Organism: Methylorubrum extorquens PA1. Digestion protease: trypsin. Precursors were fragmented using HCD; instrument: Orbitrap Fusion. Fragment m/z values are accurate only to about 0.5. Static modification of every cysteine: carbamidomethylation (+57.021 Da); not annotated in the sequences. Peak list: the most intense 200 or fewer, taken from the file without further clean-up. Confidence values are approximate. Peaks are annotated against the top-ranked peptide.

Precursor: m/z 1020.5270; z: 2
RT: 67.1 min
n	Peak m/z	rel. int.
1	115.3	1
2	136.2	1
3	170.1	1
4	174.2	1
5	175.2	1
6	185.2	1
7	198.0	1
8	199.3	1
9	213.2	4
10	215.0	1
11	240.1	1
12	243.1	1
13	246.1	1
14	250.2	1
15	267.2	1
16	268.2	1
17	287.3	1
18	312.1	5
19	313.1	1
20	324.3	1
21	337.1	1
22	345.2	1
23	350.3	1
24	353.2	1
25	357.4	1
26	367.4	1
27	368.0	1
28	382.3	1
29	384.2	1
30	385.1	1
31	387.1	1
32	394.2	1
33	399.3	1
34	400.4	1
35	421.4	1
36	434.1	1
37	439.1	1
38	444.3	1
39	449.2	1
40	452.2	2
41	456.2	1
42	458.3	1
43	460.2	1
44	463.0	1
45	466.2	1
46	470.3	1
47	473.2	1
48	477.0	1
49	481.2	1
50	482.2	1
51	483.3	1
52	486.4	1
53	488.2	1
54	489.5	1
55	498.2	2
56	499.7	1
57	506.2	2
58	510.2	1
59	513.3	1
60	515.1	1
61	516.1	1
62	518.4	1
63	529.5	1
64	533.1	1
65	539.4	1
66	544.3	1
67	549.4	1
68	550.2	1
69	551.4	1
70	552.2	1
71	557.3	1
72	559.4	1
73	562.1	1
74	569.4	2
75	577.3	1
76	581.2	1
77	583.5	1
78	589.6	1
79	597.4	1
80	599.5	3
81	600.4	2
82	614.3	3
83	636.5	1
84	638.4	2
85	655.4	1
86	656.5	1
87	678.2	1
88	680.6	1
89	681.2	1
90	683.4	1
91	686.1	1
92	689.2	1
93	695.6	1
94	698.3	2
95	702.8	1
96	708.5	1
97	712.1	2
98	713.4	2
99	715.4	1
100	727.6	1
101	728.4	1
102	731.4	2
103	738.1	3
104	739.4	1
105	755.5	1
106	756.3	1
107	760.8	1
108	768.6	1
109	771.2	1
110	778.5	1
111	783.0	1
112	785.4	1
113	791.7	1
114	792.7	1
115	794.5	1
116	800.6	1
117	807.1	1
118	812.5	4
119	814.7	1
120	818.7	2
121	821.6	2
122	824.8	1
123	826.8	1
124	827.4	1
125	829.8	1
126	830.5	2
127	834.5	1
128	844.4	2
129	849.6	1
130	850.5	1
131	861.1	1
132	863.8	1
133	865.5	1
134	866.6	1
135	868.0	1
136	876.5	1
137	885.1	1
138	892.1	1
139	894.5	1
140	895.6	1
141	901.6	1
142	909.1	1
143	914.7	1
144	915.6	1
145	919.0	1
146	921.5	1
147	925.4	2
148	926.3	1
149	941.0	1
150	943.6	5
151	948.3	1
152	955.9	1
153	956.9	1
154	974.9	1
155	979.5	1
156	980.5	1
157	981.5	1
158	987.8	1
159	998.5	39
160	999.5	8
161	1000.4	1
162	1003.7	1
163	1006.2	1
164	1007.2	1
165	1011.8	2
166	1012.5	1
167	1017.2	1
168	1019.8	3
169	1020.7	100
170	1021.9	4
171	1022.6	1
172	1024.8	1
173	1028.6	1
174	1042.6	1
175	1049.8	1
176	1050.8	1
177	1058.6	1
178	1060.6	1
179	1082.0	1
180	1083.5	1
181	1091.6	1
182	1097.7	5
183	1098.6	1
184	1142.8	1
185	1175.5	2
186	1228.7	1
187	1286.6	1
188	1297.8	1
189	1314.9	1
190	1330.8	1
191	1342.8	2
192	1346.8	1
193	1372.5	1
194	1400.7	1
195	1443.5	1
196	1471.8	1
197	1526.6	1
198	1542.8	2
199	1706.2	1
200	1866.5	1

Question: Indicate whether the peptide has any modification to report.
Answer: No modification to report.

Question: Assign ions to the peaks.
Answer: y1 175.2, y8 844.4, y10 998.5, y11 1097.7, y14 1342.8, y16 1542.8, b2 213.2, b3 312.1, b6 569.4, b8 755.5, b9 812.5, b10 943.6, b11 1042.6, y8-NH3 827.4, y10-H2O 980.5, b6-H2O 551.4, b10-H2O 925.4, a2 185.2, a10 915.6, b10-H2O M+1 926.3, y10-H2O M+1 981.5, y10 M+1 999.5, y11 M+1 1098.6

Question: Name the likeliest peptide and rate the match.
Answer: VLVVSAEGGMVPGPSAEDVAR
Reliability: 99%

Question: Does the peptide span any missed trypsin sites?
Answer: The peptide contains none.